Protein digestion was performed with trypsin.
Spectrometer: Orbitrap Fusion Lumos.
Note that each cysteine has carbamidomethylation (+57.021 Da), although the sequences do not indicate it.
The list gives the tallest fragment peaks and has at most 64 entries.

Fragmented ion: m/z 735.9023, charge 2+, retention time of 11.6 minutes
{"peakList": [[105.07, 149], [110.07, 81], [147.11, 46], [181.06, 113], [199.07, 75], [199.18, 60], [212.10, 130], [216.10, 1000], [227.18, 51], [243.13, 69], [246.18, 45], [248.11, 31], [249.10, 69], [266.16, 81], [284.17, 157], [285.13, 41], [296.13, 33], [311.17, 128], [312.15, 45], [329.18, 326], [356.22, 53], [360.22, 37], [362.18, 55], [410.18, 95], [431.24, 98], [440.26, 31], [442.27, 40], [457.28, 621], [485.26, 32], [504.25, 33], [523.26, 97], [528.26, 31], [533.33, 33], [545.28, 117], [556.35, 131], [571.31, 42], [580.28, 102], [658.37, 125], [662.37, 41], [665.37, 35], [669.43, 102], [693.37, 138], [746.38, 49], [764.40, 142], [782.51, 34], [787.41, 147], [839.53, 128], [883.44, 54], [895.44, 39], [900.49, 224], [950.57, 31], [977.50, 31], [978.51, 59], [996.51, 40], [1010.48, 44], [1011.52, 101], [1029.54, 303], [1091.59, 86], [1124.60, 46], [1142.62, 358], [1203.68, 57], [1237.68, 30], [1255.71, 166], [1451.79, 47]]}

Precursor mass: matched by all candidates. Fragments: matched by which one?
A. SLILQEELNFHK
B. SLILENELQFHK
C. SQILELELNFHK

It's C: SQILELELNFHK.

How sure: high
Interpreted peaks: 147.11 y1, 284.17 y2, 431.24 y3, 545.28 y4, 658.37 y5, 787.41 y6, 900.49 y7, 1029.54 y8, 1142.62 y9, 1255.71 y10, 216.10 b2, 329.18 b3, 442.27 b4, 571.31 b5, 266.16 y2-H2O, 528.26 y4-NH3, 1011.52 y8-H2O, 1124.60 y9-H2O, 1237.68 y10-H2O, 199.07 b2-NH3, 311.17 b3-H2O, 312.15 b3-NH3, 199.18 internal-IL-CO, 227.18 internal-IL, 243.13 internal-LE, 285.13 internal-FH, 356.22 internal-ILE, 485.26 internal-LELE, 504.25 internal-ELNF, 110.07 imm. H